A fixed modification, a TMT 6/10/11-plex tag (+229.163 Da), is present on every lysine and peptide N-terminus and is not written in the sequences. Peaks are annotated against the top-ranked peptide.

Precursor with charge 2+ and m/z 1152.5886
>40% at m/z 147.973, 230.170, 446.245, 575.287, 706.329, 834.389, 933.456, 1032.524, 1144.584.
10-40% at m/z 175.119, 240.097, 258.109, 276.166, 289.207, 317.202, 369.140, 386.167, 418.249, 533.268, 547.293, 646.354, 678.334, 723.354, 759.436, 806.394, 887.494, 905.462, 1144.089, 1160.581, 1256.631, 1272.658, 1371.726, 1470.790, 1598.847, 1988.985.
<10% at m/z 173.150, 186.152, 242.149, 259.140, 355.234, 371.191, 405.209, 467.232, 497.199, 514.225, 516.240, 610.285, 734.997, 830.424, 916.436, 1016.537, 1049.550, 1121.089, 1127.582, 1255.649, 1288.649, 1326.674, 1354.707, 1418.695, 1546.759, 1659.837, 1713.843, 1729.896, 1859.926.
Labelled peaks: 175.119 = y1 | 230.170 = intact tag | 240.097 = int. QE-H2O | 242.149 = int. QL | 258.109 = int. QE | 259.140 = y2-NH3 | 276.166 = y2 | 289.207 = a1 | 317.202 = b1 | 355.234 = int. QLL | 371.191 = int. EQL | 386.167 = int. QQE | 405.209 = y3 | 418.249 = a2 | 446.245 = b2 | 514.225 = int. QQEQ | 516.240 = y4-NH3 | 533.268 = y4 | 547.293 = a3 | 575.287 = b3 | 646.354 = y5 | 678.334 = a4 | 706.329 = b4 | 759.436 = y6 | 806.394 = a5 | 834.389 = b5 | 887.494 = y7 | 905.462 = a6 | 916.436 = b6-NH3 | 933.456 = b6 | 1016.537 = y8 | 1032.524 = b7 | 1160.581 = b8 | 1272.658 = y10 | 1288.649 = b9 | 1354.707 = y11-NH3 | 1371.726 = y11 | 1470.790 = y12 | 1598.847 = y13 | 1729.896 = y14
Peptide: SEEMQVVQQEQLLQETR
Match confidence: 99%
PTMs: only the fixed ones; Chemical formula: C93[13C]4H163N26[15N]O35S; Monoisotopic mass: 2303.1630 Da; Cleavages seen: 16 of 16; Protein: Plectin (PLEC, A0A8I3N0L9); Neutral mass: 2303.163 Da; Order not shown by the fragments: none

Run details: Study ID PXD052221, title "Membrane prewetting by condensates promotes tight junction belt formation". The sample is from Canis lupus familiaris. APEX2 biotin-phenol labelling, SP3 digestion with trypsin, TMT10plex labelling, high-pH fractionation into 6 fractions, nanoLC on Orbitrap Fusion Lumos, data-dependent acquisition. Conditions of this sample: strain: MDCK-II. The protein sample was treated with trypsin for digestion. Spectra from Orbitrap Fusion Lumos.